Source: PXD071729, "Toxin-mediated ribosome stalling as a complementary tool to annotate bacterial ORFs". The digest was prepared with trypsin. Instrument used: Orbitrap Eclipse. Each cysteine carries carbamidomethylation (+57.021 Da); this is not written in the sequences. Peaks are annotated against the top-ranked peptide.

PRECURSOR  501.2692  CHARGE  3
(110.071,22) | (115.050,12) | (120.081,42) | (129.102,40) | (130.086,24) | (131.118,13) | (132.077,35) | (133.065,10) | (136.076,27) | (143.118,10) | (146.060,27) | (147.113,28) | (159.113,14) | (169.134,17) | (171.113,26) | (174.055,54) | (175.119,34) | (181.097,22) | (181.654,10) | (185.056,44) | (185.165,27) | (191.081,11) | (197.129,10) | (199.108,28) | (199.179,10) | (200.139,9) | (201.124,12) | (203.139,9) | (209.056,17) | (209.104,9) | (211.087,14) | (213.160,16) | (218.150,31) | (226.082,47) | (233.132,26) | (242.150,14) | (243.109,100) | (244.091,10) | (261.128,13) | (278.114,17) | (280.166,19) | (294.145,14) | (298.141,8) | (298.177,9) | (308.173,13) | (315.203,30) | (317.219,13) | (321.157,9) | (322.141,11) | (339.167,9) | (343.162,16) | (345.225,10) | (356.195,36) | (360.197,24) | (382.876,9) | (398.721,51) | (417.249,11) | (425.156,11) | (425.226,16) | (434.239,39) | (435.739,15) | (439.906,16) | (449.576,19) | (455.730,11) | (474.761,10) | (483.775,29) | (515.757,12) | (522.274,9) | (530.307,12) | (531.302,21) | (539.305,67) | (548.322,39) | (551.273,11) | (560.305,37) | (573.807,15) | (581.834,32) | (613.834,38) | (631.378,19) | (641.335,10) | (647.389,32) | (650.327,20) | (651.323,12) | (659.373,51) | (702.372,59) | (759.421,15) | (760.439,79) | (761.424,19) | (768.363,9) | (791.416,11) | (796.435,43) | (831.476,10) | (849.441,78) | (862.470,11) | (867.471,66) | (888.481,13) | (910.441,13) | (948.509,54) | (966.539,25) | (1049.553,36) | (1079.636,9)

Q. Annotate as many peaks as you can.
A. 175.12 is y1 +R, 539.31 is y5, 702.37 is y6 +Y, 849.44 is y7 +F, 425.23 is y7 2+, 948.51 is y8 +V, 474.76 is y8 2+, 1049.55 is y9 +T, 573.81 is y10 2+ +P, 382.88 is y10 3+, 243.11 is b2 +NQ, 356.20 is b3 +I, 233.13 is y4-NH3 2+, 522.27 is y5-NH3, 226.08 is b2-NH3, 339.17 is b3-NH3, 280.17 is internal-PTV-H2O, 298.18 is internal-PTV, 308.17 is internal-AHV, 110.07 is immonium H, 120.08 is immonium F, 136.08 is immonium Y

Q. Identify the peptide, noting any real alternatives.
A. NQIPTVFYGAHVR [confident]